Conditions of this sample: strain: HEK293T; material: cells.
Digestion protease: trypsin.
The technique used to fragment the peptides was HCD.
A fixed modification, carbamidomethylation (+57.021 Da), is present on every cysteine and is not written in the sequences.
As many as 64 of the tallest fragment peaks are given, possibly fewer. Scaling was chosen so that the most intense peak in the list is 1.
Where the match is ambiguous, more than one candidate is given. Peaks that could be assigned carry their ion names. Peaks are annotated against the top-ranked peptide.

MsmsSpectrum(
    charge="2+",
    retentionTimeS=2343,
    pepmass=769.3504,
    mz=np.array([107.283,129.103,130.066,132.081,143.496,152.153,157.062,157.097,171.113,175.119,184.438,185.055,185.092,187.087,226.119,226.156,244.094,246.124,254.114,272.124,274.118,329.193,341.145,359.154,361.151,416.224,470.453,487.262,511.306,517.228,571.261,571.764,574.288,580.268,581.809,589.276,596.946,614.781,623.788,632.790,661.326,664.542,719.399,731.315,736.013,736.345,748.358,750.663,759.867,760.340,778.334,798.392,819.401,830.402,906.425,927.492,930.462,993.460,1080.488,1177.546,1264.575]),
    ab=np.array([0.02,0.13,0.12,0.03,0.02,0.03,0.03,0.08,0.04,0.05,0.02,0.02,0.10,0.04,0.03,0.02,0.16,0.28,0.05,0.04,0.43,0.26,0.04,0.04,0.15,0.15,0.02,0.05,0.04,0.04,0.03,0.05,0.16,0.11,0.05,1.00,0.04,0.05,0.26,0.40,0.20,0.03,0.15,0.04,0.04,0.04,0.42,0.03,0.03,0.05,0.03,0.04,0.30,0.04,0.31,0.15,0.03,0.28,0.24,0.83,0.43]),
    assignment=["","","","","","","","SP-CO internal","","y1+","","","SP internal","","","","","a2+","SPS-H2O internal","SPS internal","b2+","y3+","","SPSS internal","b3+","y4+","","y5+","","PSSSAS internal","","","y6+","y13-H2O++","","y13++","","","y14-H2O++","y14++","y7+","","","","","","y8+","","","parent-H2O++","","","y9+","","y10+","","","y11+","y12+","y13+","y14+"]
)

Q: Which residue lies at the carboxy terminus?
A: R = arginine.

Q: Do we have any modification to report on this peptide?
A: No, none.

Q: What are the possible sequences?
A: SWSPSSSASSSASPGR
Estimated confidence: very high, 99%

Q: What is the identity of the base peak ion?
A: The signal at m/z 589.276 corresponds to y13++, namely the last 13 residues (PSSSASSSASPGR), charge 2+.

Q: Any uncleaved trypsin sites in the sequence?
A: No site was missed.